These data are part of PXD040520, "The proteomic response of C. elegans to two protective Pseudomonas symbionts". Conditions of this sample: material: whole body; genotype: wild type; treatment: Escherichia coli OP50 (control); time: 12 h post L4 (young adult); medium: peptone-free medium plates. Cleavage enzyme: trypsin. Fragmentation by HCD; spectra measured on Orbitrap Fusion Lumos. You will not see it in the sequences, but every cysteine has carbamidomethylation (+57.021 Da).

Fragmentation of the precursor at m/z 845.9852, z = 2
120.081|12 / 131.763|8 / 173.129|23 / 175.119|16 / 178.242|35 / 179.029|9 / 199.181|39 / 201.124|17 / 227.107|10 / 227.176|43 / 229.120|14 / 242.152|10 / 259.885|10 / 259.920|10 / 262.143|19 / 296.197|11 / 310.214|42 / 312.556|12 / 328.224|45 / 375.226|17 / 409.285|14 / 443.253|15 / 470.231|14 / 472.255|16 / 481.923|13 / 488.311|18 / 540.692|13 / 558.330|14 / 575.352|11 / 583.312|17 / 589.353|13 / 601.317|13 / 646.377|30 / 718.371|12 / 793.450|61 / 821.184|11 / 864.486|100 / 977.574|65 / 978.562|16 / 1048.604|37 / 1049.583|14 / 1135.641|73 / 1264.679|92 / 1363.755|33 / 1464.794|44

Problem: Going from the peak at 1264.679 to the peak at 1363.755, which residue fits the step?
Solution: The residue matching the gap of 99.076 is valine (V), residue mass 99.068.

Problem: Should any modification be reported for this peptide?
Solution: Nope.

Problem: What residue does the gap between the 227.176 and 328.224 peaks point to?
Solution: The spacing of 101.048 matches threonine (T), whose residue mass is 101.048.

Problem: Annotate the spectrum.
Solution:
mz,ion
262.143,y2 +DK
375.226,y3 +L
488.311,y4 +L
589.353,y5 +T
646.377,y6 +G
793.450,y7 +F
864.486,y8 +A
977.574,y9 +I
1048.604,y10 +A
1135.641,y11 +S
1264.679,y12 +E
1363.755,y13 +V
1464.794,y14 +T
227.176,b2 +LL
328.224,b3 +T
310.214,b3-H2O
409.285,b4-H2O
199.181,a2
173.129,internal TV-CO
201.124,internal TV
229.120,internal VE
443.253,internal LTVE
120.081,imm F

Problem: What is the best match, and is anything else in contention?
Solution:
1. LLTVESAIAFGTLLDK (prob. 99%)

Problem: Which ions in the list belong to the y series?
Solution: y2, y3, y4, y5, y6, y7, y8, y9, y10, y11, y12, y13 and y14.